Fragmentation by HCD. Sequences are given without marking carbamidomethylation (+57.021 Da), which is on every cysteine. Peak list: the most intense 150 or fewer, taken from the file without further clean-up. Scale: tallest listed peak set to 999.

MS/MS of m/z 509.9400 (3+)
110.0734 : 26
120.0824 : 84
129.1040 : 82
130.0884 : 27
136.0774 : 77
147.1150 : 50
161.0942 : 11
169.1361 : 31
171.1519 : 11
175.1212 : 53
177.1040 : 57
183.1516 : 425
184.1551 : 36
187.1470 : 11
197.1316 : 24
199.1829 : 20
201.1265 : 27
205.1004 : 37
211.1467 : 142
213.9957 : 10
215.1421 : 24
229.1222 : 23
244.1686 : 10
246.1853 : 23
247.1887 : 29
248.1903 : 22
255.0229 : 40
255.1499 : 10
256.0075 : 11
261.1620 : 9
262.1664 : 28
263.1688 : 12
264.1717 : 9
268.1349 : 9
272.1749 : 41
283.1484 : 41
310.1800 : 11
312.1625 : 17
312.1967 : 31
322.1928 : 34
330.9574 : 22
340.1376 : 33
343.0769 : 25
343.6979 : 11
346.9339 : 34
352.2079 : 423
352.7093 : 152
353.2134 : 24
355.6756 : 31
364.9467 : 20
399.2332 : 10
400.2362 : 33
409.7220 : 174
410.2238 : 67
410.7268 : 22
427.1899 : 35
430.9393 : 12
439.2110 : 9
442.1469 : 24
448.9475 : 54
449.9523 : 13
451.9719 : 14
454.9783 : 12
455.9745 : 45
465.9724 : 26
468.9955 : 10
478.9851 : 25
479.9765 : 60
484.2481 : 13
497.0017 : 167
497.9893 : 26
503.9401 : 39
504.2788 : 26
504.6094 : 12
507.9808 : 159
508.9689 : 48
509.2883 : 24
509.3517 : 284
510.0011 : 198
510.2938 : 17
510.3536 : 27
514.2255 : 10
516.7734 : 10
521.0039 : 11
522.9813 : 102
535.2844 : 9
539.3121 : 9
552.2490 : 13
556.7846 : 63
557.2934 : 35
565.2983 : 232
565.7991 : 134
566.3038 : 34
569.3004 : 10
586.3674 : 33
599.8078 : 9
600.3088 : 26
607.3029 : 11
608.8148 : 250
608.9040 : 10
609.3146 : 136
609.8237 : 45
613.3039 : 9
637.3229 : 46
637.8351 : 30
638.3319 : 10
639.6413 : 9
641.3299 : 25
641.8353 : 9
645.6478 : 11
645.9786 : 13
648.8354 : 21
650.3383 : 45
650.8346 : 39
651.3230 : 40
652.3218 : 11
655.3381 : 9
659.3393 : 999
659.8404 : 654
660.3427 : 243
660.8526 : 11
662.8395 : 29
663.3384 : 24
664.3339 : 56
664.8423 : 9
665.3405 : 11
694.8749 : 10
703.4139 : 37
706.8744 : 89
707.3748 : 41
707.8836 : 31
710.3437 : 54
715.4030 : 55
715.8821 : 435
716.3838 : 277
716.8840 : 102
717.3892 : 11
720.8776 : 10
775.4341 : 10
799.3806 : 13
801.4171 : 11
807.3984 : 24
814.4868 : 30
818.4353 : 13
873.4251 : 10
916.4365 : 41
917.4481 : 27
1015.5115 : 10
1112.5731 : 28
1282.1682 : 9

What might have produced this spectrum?
PLTSPVDDFRQPR
Conf.: 99%

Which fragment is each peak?
y1 at 175.1212, y2 at 272.1749, y3 at 400.2362, y5 at 703.4139, y5++ at 352.2079, y6 at 818.4353, y6++ at 409.7220, y8++ at 516.7734, y9++ at 565.2983, y10++ at 608.8148, y11++ at 659.3393, y12++ at 715.8821, b2 at 211.1467, b3 at 312.1967, b4 at 399.2332, y2-NH3 at 255.1499, y4-NH3 at 539.3121, y5-NH3++ at 343.6979, y6-NH3 at 801.4171, y7-NH3 at 916.4365, y8-NH3 at 1015.5115, y9-NH3++ at 556.7846, y10-H2O++ at 599.8078, y11-H2O++ at 650.3383, y12-H2O++ at 706.8744, b8-H2O at 807.3984, a2 at 183.1516, p-H2O+++ at 503.9401, int(PV-CO) at 169.1361, int(LT-CO) at 187.1470, int(PV) at 197.1316, int(LT) at 215.1421, int(PVDD) at 427.1899, F immonium at 120.0824, a2 13C at 184.1551, y5++ 13C at 352.7093, y5++ 13C2 at 353.2134, y6++ 13C at 410.2238, y6++ 13C2 at 410.7268, p-H2O+++ 13C at 504.2788, p-H2O+++ 13C2 at 504.6094, y9++ 13C at 565.7991, y9++ 13C2 at 566.3038, y10++ 13C at 609.3146, y11-H2O++ 13C at 650.8346, y11++ 13C at 659.8404, y11++ 13C2 at 660.3427, y12-H2O++ 13C at 707.3748, y12++ 13C at 716.3838, y12++ 13C2 at 716.8840, y12++ 13C3 at 717.3892, y7-NH3 13C at 917.4481

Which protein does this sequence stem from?
Occludin (OCLN, Q16625), residues 355 to 367.

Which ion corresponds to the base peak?
That peak, m/z 659.3393, is y11++: the last 11 residues (TSPVDDFRQPR), charge 2+.

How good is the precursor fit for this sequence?
Calculated m/z: 509.9353; error: +9.2 ppm.

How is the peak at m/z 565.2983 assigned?
m/z 565.2983 is labelled y9++, which refers to the last 9 residues (PVDDFRQPR), charge 2+.